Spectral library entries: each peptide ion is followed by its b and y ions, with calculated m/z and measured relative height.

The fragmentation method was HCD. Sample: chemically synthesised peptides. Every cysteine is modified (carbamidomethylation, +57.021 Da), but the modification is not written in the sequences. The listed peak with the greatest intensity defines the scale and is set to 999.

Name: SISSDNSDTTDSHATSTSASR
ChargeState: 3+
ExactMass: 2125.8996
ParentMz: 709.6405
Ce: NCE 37
x: [175.119, 201.123, 262.151, 288.155, 333.188, 420.220, 459.225, 502.741, 521.268, 608.300, 610.779, 661.303, 709.348, 718.816, 762.332, 780.385, 819.354, 876.867, 917.444, 963.899, 1004.476, 1119.503, 1220.550, 1321.598]
intensity: [184, 734, 113, 131, 84, 157, 210, 120, 176, 412, 129, 217, 822, 123, 229, 999, 217, 80, 418, 185, 519, 284, 256, 153]
label: ["y(1)", "b(2)", "y(2)", "b(3)", "y(3)", "y(4)", "y(9)^2", "y(10)^2", "y(5)", "y(6)", "y(12)^2", "y(13)^2", "y(7)", "y(14)^2", "y(15)^2", "y(8)", "y(16)^2", "y(17)^2", "y(9)", "y(19)^2", "y(10)", "y(11)", "y(12)", "y(13)"]

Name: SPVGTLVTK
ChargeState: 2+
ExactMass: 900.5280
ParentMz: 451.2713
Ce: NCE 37
x: [147.113, 185.092, 248.160, 284.160, 341.182, 347.229, 407.755, 442.230, 460.313, 555.314, 561.361, 618.382, 654.382, 717.451, 814.503]
intensity: [310, 761, 863, 77, 59, 381, 207, 22, 128, 26, 90, 999, 4, 512, 28]
label: ["y(1)", "b(2)", "y(2)", "b(3)", "b(4)", "y(3)", "y(8)^2", "b(5)", "y(4)", "b(6)", "y(5)", "y(6)", "b(7)", "y(7)", "y(8)"]

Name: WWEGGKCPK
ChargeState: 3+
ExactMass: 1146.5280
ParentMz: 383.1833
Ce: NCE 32
x: [147.113, 202.602, 244.166, 266.649, 295.160, 323.671, 373.166, 388.192, 404.196, 481.232, 532.291, 589.313, 646.334, 775.377]
intensity: [459, 21, 971, 40, 167, 430, 31, 93, 983, 65, 77, 169, 999, 407]
label: ["y(1)", "y(3)^2", "y(2)", "y(4)^2", "y(5)^2", "y(6)^2", "b(2)", "y(7)^2", "y(3)", "y(8)^2", "y(4)", "y(5)", "y(6)", "y(7)"]

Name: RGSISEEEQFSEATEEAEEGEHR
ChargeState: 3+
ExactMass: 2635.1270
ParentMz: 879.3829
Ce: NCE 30
x: [175.119, 312.178, 414.246, 444.707, 498.242, 508.736, 582.270, 625.786, 627.284, 630.321, 725.826, 756.327, 759.363, 776.350, 827.364, 888.406, 956.407, 1016.464, 1085.449, 1163.533, 1186.497, 1250.565, 1257.534, 1379.607, 1386.577, 1450.645, 1473.609]
intensity: [228, 263, 220, 300, 517, 216, 306, 166, 348, 262, 188, 518, 555, 189, 712, 437, 609, 999, 555, 533, 669, 230, 427, 317, 264, 190, 392]
label: ["y(1)", "y(2)", "b(4)", "b(8)^2", "y(4)", "b(9)^2", "b(10)^2", "b(11)^2", "y(5)", "b(6)", "b(13)^2", "y(6)", "b(7)", "b(14)^2", "y(7)", "b(8)", "y(8)", "b(9)", "y(9)", "b(10)", "y(10)", "b(11)", "y(11)", "b(12)", "y(12)", "b(13)", "y(13)"]

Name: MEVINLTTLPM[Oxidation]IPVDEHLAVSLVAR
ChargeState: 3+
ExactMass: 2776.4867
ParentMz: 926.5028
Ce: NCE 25
x: [175.119, 246.156, 261.090, 345.224, 360.159, 458.309, 473.243, 483.298, 545.341, 547.819, 587.286, 605.333, 644.409, 700.370, 703.394, 715.446, 759.936, 801.417, 828.530, 833.453, 881.980, 902.465, 938.522, 965.589, 989.046, 1015.549, 1039.569, 1094.632, 1096.111, 1153.133, 1209.659, 1209.675, 1405.780, 1518.864, 1762.952]
intensity: [18, 17, 231, 10, 376, 10, 93, 9, 42, 9, 109, 13, 18, 141, 174, 41, 32, 51, 15, 22, 999, 39, 182, 18, 165, 38, 300, 30, 85, 148, 54, 54, 135, 13, 31]
label: ["y(1)", "y(2)", "b(2)", "y(3)", "b(3)", "y(4)", "b(4)", "y(9)^2", "y(5)", "y(10)^2", "b(5)", "y(11)^2", "y(6)", "b(6)", "y(13)^2", "y(7)", "y(14)^2", "b(7)", "y(8)", "y(15)^2", "y(16)^2", "b(8)", "y(17)^2", "y(9)", "y(18)^2", "b(9)", "y(19)^2", "y(10)", "y(20)^2", "y(21)^2", "y(11)", "y(22)^2", "y(13)", "y(14)", "y(16)"]

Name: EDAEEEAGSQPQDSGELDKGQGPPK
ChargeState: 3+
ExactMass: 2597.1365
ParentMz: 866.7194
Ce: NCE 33
x: [147.113, 244.166, 245.077, 316.114, 341.218, 398.240, 445.157, 470.267, 526.298, 574.199, 583.320, 606.815, 664.328, 703.242, 711.415, 728.357, 776.884, 826.442, 840.913, 884.429, 912.940, 939.526, 948.458, 1012.980, 1077.501, 1125.590, 1212.622, 1327.649, 1552.760]
intensity: [44, 93, 166, 179, 222, 193, 115, 31, 26, 57, 152, 81, 74, 25, 161, 56, 999, 110, 36, 117, 154, 81, 143, 97, 53, 82, 169, 111, 157]
label: ["y(1)", "y(2)", "b(2)", "b(3)", "y(3)", "y(4)", "b(4)", "y(9)^2", "y(5)", "b(5)", "y(6)", "y(12)^2", "y(13)^2", "b(6)", "y(7)", "y(14)^2", "y(15)^2", "y(8)", "y(16)^2", "y(17)^2", "y(18)^2", "y(9)", "y(19)^2", "y(20)^2", "y(21)^2", "y(11)", "y(12)", "y(13)", "y(15)"]

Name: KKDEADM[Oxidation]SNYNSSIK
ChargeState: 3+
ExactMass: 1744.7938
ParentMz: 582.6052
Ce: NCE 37
x: [129.102, 147.113, 257.197, 260.197, 286.656, 344.169, 347.229, 356.187, 372.224, 417.687, 434.261, 501.267, 518.224, 548.304, 572.304, 599.756, 656.777, 687.331, 711.367, 825.410, 834.366, 912.442, 921.398, 1035.441, 1059.478]
intensity: [752, 653, 121, 296, 13, 238, 325, 46, 103, 70, 564, 109, 48, 800, 285, 28, 19, 517, 999, 419, 84, 434, 61, 59, 19]
label: ["b(2)^2", "y(1)", "b(2)", "y(2)", "b(5)^2", "b(6)^2", "y(3)", "y(6)^2", "b(3)", "b(7)^2", "y(4)", "b(4)", "b(9)^2", "y(5)", "b(5)", "b(10)^2", "b(11)^2", "b(6)", "y(6)", "y(7)", "b(7)", "y(8)", "b(8)", "b(9)", "y(9)"]

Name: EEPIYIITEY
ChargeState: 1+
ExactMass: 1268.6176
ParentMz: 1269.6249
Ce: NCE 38
x: [182.081, 259.092, 311.124, 356.145, 412.171, 469.229, 525.255, 632.293, 745.377]
intensity: [46, 999, 22, 525, 30, 289, 11, 344, 102]
label: ["y(1)", "b(2)", "y(2)", "b(3)", "y(3)", "b(4)", "y(4)", "b(5)", "b(6)"]

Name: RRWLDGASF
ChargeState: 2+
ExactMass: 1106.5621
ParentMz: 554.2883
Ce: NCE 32
x: [166.086, 253.118, 306.690, 364.204, 392.714, 428.233, 471.749, 795.367]
intensity: [284, 198, 45, 999, 53, 70, 142, 28]
label: ["y(1)", "y(2)", "b(4)^2", "b(5)^2", "b(6)^2", "b(7)^2", "b(8)^2", "y(7)"]

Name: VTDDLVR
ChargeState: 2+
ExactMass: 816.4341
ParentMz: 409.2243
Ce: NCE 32
x: [175.119, 201.123, 274.187, 316.150, 359.690, 387.271, 431.177, 502.298, 544.261, 617.325, 718.373]
intensity: [280, 143, 73, 20, 5, 446, 9, 497, 14, 868, 999]
label: ["y(1)", "b(2)", "y(2)", "b(3)", "y(6)^2", "y(3)", "b(4)", "y(4)", "b(5)", "y(5)", "y(6)"]